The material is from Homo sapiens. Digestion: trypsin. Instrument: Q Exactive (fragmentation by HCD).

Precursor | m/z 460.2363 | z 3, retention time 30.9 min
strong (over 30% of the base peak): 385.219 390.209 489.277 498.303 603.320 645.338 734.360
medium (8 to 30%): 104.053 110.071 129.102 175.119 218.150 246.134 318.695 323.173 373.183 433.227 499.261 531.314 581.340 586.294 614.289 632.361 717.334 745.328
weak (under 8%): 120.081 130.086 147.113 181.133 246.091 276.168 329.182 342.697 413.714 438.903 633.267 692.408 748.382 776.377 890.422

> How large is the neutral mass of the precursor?
It is 1377.687 Da, since (m/z − 1.00728) × 3 gives that value.

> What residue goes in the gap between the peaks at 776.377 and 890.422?
The peaks are 114.045 apart, matching asparagine (N) with residue mass 114.043.

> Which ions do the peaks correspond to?
498.30 is b4 | 385.22 is b3 | 645.34 is b5 | 603.32 is y5 | 489.28 is y4 | 734.36 is y6 | 390.21 is y3 | 104.05 is immonium M | 586.29 is y5-NH3 | 717.33 is y6-NH3 | 175.12 is y1 | 581.34 is b5-CH4SO | 323.17 is b5^2 | 373.18 is y3-NH3 | 776.38 is b6 | 276.17 is y2 | 890.42 is b7 | 748.38 is a6 | 438.90 is prec-CH4SO^3 | 246.09 is int MN

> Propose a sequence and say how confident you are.
RLDLM(+15.99)MNVNTR
Probability correct: 0.99
Other contenders: nothing close

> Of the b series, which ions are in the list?
b3, b4, b5, b6 and b7.

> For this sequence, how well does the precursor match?
Calculation gives m/z 460.2358, hence an error of +1.0 ppm.

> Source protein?
Hydroxysteroid dehydrogenase-like protein 2 (HSDL2, Q6YN16), residues 117 to 127.